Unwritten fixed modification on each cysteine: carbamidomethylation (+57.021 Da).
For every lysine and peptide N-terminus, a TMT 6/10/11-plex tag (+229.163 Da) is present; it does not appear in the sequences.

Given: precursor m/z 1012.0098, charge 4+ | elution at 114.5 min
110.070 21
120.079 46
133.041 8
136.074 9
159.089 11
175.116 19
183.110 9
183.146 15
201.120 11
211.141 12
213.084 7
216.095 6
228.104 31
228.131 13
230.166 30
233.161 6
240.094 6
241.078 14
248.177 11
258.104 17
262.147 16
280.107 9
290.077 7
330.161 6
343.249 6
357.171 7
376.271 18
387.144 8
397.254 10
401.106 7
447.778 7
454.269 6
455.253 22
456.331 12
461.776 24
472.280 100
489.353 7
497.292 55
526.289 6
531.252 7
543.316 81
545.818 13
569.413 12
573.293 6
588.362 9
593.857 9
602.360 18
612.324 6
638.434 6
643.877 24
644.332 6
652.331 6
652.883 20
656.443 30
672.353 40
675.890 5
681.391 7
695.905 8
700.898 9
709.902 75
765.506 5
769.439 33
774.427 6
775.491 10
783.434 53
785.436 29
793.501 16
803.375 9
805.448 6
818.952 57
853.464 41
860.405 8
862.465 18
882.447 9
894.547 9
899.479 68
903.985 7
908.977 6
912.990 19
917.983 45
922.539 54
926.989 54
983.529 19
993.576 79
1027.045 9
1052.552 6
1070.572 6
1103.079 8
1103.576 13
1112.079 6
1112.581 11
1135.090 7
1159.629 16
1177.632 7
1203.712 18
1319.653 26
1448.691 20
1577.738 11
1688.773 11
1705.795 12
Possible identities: {"LLISHEAPLTGGFASEISSTVQEECFLNLEAPISR": 0.99}
Mods: only the fixed ones | Chemical formula: C176[13C]4H287N44[15N]O58S | Calculated monoisotopic mass: 4044.0717 Da | Explained intensity: 83% | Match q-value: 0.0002 | Protein match: 2-oxoisovalerate dehydrogenase subunit beta, mitochondrial (Bckdhb, Q6P3A8) | Residues: 323-357
Fragment assignments: y4 = 472.280; y5 = 543.316; b7 = 993.576; b12 2+ = 709.902; y8 = 899.479; b14 2+ = 818.952; b7 2+ = 497.292; b6 = 922.539; b16 2+ = 926.989; b13 2+ = 783.434; imm. F = 120.079; b16-H2O 2+ = 917.983; b15-H2O 2+ = 853.464; y6 = 672.353; cleaved tag = 230.166; b4 = 656.443; y7 = 785.436; y11 = 1319.653; b10-H2O 2+ = 643.877; b6 2+ = 461.776; y4-NH3 = 455.253; imm. H = 110.070; b10 2+ = 652.883; y12 = 1448.691; y1 = 175.116; b17 2+ = 983.529; b9 = 1203.712; b15 2+ = 862.465; b9 2+ = 602.360; internal QE = 258.104; b5 = 793.501; y2 = 262.147; y10 = 1159.629; internal PL-CO = 183.146; b8 2+ = 545.818; y4-NH3 2+ = 228.131; b2 = 456.331; b3 = 569.413; internal PL = 211.141; y14 = 1705.795; y14-NH3 = 1688.773; internal IS = 201.120; b20-H2O 2+ 13C = 1112.581; y13 = 1577.738; b5-H2O = 775.491; b5 2+ = 397.254; y8-NH3 = 882.447; a6 = 894.547; b18 2+ = 1027.045; b12-H2O 2+ = 700.898; internal IS-H2O = 183.110; internal QEE = 387.144; imm. C(cam) = 133.041; b11 2+ = 681.391; internal VQE = 357.171; internal EC = 290.077; y5-NH3 = 526.289; b20-H2O 2+ = 1112.079; b1 = 343.249; b4-H2O = 638.434; b13-H2O 2+ = 774.427; internal QE-H2O = 240.094; internal PLTGGF = 573.293; y4-H2O = 454.269; internal SEI = 330.161; internal TGG = 216.095; a5 = 765.506

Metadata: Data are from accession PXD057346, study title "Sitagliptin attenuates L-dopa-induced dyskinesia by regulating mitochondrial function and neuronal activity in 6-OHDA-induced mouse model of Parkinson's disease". Material from Mus musculus was analysed. The sample: run type: fraction series; material: striatum; mixed conditions: vehicle + L-dopa and sitagliptin + L-dopa; fraction: fraction 09. Digestion of the proteins employed trypsin. Spectra were recorded on Orbitrap Exploris 240 using HCD fragmentation.